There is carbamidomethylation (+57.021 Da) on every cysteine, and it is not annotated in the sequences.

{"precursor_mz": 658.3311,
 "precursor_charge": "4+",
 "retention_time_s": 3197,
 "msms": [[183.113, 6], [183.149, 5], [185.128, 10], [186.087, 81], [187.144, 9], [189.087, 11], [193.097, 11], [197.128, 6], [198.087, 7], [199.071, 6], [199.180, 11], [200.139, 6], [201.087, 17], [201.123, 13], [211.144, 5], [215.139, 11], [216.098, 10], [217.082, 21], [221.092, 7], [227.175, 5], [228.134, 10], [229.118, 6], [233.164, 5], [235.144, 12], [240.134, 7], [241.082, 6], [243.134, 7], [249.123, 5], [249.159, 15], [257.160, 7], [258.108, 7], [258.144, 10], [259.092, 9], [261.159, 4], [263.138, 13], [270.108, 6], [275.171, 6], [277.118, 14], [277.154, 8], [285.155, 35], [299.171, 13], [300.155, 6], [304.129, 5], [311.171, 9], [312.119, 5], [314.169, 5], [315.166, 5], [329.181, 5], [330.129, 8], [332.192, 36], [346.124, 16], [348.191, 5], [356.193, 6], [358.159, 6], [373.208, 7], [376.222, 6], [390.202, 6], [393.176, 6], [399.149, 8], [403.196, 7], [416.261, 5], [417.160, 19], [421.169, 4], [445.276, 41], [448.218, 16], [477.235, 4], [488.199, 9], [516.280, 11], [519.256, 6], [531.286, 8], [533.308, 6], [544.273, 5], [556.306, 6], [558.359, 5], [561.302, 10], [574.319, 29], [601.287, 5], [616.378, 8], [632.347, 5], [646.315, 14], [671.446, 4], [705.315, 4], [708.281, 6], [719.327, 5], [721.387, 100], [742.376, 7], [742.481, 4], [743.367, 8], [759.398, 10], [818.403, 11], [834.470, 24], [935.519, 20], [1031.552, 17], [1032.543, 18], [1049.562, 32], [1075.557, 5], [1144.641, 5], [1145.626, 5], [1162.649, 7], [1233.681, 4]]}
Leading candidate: GQVYIAEGYASEEAINTLFELGQK, 99%
Molecular formula: C118H180N28O40 | Calculated mass: 2629.2912 Da | Precursor mass error: +1.6 ppm | Matched intensity: 81% | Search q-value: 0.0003 | Source protein: 5,10-methenyltetrahydromethanopterin hydrogenase (hmd, Q50758) | Residues: 212-235 | Stretches of unproven order: G1-Q2, A6-G8, Y9-E13, Q23-K24
Explained peaks: y2+ 275.171, y3+ 332.192, y4+ 445.276, y5+ 574.319, y6+ 721.387, y7+ 834.470, y8+ 935.519, y9+ 1049.562, y10+ 1162.649, y11+ 1233.681, b2+ 186.087, b3+ 285.155, b4+ 448.218, b5+ 561.302, b8+ 818.403, y2-NH3+ 258.144, y3-NH3+ 315.166, y5-H2O+ 556.306, y9-H2O+ 1031.552, y9-NH3+ 1032.543, y9-H2O++ 516.280, y10-H2O+ 1144.641, y10-NH3+ 1145.626, b5-NH3+ 544.273, b7-H2O+ 743.367, a3+ 257.160, a5+ 533.308, internal IA 185.128, internal TL-CO 187.144, internal SE-CO 189.087, internal GY-CO 193.097, internal TL-H2O 197.128, internal NT-H2O 198.087, internal SE-H2O 199.071, internal QV-CO 200.139, internal AE 201.087, internal TL 215.139, internal NT 216.098, internal SE 217.082, internal GY 221.092, internal QV 228.134, internal LF-CO 233.164, internal VY-CO 235.144, internal EE-H2O 241.082, internal EL 243.134, internal FE-CO 249.123, internal YI-CO 249.159, internal AEG 258.108, internal EE 259.092, internal LF 261.159, internal VY 263.138, internal FE 277.118, internal YI 277.154, internal AIN 299.171, internal ELG 300.155, internal INT-H2O 311.171, internal EEA-H2O 312.119, internal IAE 314.169, internal INT 329.181, internal EEA 330.129, internal SEE 346.124, internal YIA 348.191, internal VYI 376.222, internal LFE 390.202, internal ASEE 417.160, internal AEGY 421.169, internal YIAE 477.235

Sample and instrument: Experimental condition: organism: SEM1b microbial consortium (Ruminiclostridium thermocellum, Coprothermobacter proteolyticus, Methanothermobacter thermautotrophicus and others); material: cells from culture; medium: spruce cellulose medium; time: 18 h. Digestion was done with trypsin. Instrument: Q Exactive, HCD.